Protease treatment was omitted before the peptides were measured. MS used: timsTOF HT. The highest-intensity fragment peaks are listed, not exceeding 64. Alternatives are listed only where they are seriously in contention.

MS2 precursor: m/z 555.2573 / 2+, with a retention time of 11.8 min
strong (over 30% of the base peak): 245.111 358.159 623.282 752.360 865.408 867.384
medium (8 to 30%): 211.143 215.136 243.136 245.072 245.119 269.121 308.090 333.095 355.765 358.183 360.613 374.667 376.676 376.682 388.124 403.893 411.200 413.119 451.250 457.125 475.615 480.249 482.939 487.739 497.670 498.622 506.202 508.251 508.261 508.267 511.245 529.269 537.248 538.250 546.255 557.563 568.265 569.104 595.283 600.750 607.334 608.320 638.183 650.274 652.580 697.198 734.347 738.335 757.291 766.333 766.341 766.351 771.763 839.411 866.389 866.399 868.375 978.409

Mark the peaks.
[(245.111, "y2 +PE"), (568.265, "y5 +SHV"), (752.360, "y7 +PS"), (376.682, "y7²⁺"), (867.384, "y8 +D"), (243.136, "b2 +IE"), (358.159, "b3 +D"), (766.333, "b7"), (865.408, "b8 +V"), (734.347, "y7-H2O"), (978.409, "y9-H2O"), (374.667, "b7-H2O²⁺"), (215.136, "a2"), (546.255, "prec-H2O²⁺"), (411.200, "int SSHV"), (508.251, "int PSSHV")]

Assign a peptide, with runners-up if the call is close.
IEDPSSHVPE, probability 98%

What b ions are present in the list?
b2, b3, b7 and b8.

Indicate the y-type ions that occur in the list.
y2, y5, y7 and y8.